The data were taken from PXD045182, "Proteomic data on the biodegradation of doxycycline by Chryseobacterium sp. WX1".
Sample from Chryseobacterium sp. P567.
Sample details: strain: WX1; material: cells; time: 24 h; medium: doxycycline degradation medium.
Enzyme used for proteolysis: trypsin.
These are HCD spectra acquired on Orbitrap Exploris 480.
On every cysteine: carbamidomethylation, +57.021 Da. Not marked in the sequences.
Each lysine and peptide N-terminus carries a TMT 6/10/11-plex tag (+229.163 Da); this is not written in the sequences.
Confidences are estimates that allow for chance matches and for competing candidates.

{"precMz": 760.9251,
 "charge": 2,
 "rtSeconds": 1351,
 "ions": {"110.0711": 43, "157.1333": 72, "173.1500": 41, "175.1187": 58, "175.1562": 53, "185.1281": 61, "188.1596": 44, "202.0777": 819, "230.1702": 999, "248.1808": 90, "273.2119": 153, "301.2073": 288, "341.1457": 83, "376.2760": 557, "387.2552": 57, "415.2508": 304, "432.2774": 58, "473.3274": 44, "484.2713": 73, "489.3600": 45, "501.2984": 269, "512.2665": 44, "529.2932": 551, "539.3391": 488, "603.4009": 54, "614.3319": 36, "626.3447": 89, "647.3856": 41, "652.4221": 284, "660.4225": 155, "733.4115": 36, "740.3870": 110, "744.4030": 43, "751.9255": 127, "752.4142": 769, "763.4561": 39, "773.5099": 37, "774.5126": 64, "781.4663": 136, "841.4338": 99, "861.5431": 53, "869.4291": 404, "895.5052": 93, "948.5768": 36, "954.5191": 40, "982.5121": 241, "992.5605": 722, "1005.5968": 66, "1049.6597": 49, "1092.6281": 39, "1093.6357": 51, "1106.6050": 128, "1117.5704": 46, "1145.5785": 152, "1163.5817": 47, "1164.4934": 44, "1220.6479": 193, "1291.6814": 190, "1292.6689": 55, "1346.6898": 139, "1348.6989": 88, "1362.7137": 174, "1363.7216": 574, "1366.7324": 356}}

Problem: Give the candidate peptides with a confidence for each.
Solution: ANNPNEIYK - confident

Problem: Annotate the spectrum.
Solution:
376.28  y1
539.34  y2
652.42  y3
781.47  y4
895.51  y5
992.56  y6
1106.61  y7
1220.65  y8
301.21  b1
415.25  b2
529.29  b3
626.34  b4
740.39  b5
869.43  b6
982.51  b7
1145.58  b8
763.46  y4-H2O
512.27  b3-NH3
273.21  a1
387.26  a2
501.30  a3
841.43  a6
954.52  a7
751.93  p-H2O^2
752.41  p-NH3^2
341.15  internal PNE
230.17  cleaved tag